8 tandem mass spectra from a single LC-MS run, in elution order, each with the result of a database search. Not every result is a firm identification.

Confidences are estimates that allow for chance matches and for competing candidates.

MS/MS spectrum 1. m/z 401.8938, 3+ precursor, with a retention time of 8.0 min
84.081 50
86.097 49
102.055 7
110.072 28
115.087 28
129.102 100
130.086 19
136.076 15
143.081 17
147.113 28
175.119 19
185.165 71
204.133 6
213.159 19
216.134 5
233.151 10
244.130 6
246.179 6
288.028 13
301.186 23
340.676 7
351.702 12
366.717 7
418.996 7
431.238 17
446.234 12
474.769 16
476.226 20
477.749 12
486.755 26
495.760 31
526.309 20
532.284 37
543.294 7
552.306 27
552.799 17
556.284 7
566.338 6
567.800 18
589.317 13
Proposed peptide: VLEASHHKPGK as its M+1 isotope - confident, 99%
Neutral mass: 1202.660 Da (M+1 peak)
Assigned peaks:
84.081 imm. K-NH3
86.097 imm. L/I
102.055 imm. E
110.072 imm. H
129.102 y1-H2O
130.086 y1-NH3
147.113 y1
185.165 a2
204.133 y2
213.159 b2
301.186 y3
431.238 y8^2
486.755 y9-H2O^2
495.760 y9^2
543.294 y10-H2O^2
552.306 y10^2
566.338 y5

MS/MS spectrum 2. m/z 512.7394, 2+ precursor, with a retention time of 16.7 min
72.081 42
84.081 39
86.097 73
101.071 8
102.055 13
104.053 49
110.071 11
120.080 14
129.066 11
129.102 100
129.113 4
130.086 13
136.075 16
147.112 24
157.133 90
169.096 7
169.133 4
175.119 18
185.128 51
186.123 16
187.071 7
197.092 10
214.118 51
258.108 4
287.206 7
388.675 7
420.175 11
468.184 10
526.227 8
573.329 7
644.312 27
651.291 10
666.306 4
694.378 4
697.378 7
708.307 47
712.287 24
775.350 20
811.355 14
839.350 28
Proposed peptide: VNVGEGSHPE - leaning, 70% or ALMGSNM[+15.9949]QR as its M+1 isotope - doubtful, 10%
Neutral mass: 1023.464 Da
Assigned peaks (first sequence):
72.081 imm. V
102.055 imm. E
110.071 imm. H
186.123 a2
197.092 b2-NH3
214.118 b2
526.227 y5
712.287 y7
811.355 y8

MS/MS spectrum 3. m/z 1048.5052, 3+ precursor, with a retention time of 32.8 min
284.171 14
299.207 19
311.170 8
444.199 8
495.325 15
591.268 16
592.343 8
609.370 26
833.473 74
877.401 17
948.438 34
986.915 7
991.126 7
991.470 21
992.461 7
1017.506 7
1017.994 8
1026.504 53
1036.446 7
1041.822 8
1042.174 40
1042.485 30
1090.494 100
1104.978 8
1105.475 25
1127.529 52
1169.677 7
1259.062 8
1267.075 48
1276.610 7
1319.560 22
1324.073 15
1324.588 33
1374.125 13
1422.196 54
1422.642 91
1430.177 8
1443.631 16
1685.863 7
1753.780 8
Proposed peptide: LGKPVNPNLHVGIC[+57.0215]GEHGGDPSSVEFC[+57.0215]HK as its M+2 isotope - fairly confident, 90%
Neutral mass: 3142.494 Da (M+2 peak)
Assigned peaks:
284.171 y2
299.207 b3
311.170 internal PVN
444.199 y3
495.325 b5
591.268 y4
592.343 b6-NH3
609.370 b6
948.438 y26^3
986.915 y18^2
991.126 y27^3
1017.506 b20-H2O^2
1017.994 b20-NH3^2
1026.504 b20^2
1036.446 y19^2
1041.822 precursor-H2O^3
1090.494 y9
1104.978 y20^2
1105.475 y20^2+i
1169.677 b11
1267.075 y23^2
1319.560 y12
1685.863 b16

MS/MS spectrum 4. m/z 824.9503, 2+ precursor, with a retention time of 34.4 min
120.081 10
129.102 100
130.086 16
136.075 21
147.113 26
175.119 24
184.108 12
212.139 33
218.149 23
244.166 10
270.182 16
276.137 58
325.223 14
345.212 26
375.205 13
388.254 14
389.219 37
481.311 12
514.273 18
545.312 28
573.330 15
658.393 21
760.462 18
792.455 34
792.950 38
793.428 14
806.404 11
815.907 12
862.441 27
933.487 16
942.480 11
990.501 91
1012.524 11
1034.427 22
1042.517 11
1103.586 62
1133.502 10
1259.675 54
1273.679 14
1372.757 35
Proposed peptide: M[+15.9949]KVGIIGAGTMGQGIAK as its M+1 isotope - confident, 99%
Neutral mass: 1647.886 Da (M+1 peak)
Assigned peaks:
129.102 y1-H2O
130.086 y1-NH3
147.113 y1
212.139 b2-CH4SO
218.149 y2
270.182 internal VGI
276.137 b2
375.205 b3
388.254 y4
481.311 b5-CH4SO
545.312 b5
573.330 y6
658.393 b6
862.441 y9
933.487 y10
990.501 y11
1103.586 y12
1273.679 y14
1372.757 y15

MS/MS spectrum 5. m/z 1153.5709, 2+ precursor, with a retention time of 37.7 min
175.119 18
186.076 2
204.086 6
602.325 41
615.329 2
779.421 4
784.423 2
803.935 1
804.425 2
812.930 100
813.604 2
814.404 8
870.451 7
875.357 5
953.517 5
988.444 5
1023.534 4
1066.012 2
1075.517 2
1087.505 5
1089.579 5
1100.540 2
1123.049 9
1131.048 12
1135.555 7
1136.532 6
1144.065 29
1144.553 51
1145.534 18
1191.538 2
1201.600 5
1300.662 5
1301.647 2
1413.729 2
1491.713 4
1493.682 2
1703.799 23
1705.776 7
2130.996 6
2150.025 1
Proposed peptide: AYTTEDGHIVTFRPDLNAER as its M+1 isotope - fairly confident, 90%
Neutral mass: 2305.127 Da (M+1 peak)
Assigned peaks:
175.119 y1
602.325 y5
784.423 y13^2
803.935 y14-H2O^2
804.425 y14-NH3^2
812.930 y14^2
814.404 y7
870.451 y15^2
875.357 b8
988.444 b9
1066.012 b19^2
1087.505 b10
1100.540 y9-NH3
1144.065 precursor-H2O^2
1144.553 precursor-NH3^2
1201.600 y10-NH3
1300.662 y11-NH3
1413.729 y12-NH3
1491.713 b13
1703.799 b15
2130.996 b19

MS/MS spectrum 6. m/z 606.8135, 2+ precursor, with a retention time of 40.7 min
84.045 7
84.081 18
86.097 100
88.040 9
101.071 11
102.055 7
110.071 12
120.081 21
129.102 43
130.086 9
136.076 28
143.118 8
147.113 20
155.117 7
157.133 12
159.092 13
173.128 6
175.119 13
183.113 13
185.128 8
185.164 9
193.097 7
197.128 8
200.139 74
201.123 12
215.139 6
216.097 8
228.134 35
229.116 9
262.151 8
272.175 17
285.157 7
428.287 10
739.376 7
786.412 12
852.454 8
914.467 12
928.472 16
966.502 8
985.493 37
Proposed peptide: NLGPLDREAID - tentative, 40%
Neutral mass: 1211.612 Da
Assigned peaks:
84.045 imm. E-H2O
86.097 imm. L/I
88.040 imm. D
102.055 imm. E
157.133 internal AI-CO
185.128 internal AI
200.139 a2
228.134 b2
229.116 y2-H2O
285.157 b3
928.472 y8
966.502 b9
985.493 y9

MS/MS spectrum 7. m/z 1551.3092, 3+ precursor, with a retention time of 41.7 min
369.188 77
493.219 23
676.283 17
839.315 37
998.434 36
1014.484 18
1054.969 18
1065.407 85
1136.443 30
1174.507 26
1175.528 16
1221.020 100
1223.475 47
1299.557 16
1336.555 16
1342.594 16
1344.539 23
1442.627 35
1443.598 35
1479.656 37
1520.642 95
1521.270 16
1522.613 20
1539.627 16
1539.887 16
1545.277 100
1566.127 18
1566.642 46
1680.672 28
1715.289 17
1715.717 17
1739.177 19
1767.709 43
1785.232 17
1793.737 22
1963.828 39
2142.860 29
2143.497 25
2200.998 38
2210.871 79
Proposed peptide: RPDFC[+57.0215]PLQC[+57.0215]PAHSHYELC[+57.0215]GDSC[+57.0215]PVSC[+57.0215]PSLSAPEGC[+57.0215]ESAC[+57.0215]R as its M+1 isotope - fairly confident, 90%
Taxon: Homo sapiens; Neutral mass: 4650.906 Da (M+1 peak)
Assigned peaks:
369.188 b3
493.219 y4
676.283 b5
839.315 y7
998.434 b16^2
1014.484 b8
1054.969 b17^2
1065.407 y9
1136.443 y10
1174.507 b9
1221.020 b20^2
1223.475 y11
1336.555 y12
1342.594 b11
1344.539 b22^2
1442.627 b24^2
1479.656 b12
1520.642 y14
1545.277 precursor-NH3^3
1566.127 b26^2
1566.642 b26^2+i
1680.672 y15
1739.177 y31^2
1767.709 y16
1785.232 b31-NH3^2
1793.737 b31^2
1963.828 y18
2210.871 y20

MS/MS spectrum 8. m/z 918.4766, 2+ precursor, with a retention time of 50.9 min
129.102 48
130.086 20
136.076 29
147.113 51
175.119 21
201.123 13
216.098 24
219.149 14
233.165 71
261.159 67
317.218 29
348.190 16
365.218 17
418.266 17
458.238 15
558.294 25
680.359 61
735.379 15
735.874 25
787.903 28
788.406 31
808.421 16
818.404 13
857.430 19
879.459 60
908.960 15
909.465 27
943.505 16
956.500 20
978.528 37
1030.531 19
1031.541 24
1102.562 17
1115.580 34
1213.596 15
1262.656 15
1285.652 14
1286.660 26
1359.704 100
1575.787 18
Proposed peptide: FLSQPFHVAENFTGIK as its M+1 isotope - confident, 99%
Neutral mass: 1834.939 Da (M+1 peak)
Assigned peaks:
129.102 y1-H2O
130.086 y1-NH3
147.113 y1
201.123 internal LS
216.098 internal SQ
233.165 a2
261.159 b2
317.218 y3
348.190 b3
418.266 y4
458.238 b4-H2O
558.294 y10^2
680.359 y12^2
735.379 y13-H2O^2
735.874 y13-NH3^2
787.903 y14^2
788.406 y14^2+i
808.421 y7
857.430 b7
879.459 y8
909.465 precursor-NH3^2
956.500 b8
978.528 y9
1115.580 y10
1262.656 y11
1359.704 y12

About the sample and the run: For digestion, trypsin was used.